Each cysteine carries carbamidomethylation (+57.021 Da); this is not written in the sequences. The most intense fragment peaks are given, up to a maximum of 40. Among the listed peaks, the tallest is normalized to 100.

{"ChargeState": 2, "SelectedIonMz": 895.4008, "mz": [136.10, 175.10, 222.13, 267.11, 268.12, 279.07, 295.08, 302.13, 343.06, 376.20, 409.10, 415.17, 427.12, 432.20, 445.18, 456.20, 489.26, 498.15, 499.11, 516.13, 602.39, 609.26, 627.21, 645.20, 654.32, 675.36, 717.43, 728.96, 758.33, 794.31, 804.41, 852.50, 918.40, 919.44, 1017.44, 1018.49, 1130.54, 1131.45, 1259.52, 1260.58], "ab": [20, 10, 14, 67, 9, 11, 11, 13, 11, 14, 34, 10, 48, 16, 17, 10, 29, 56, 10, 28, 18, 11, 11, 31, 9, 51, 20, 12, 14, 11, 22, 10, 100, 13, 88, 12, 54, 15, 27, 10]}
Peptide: MYYDSDANLDILNDK - firm
Modified residues: none; Precursor error: -0.3 ppm; Explained intensity: 26%; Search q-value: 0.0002; Measured neutral mass: 1788.787 Da
Fragment assignments: [(376.20, "y(3) +NDK"), (489.26, "y(4) +L"), (602.39, "y(5) +I"), (717.43, "y(6) +D"), (1130.54, "y(10)"), (609.26, "y(11)++ +S"), (295.08, "b(2) +MY"), (267.11, "a(2)"), (136.10, "immonium Y"), (1131.45, "y(10) isotope")]

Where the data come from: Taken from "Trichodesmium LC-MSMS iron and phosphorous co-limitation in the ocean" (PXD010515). The sample material stems from Trichodesmium erythraeum IMS101. Experimental condition: strain: IMS101. Digest: trypsin. The experiment used Orbitrap Fusion as its mass spectrometer. Low-resolution MS/MS; allow 0.5 m/z on fragment masses.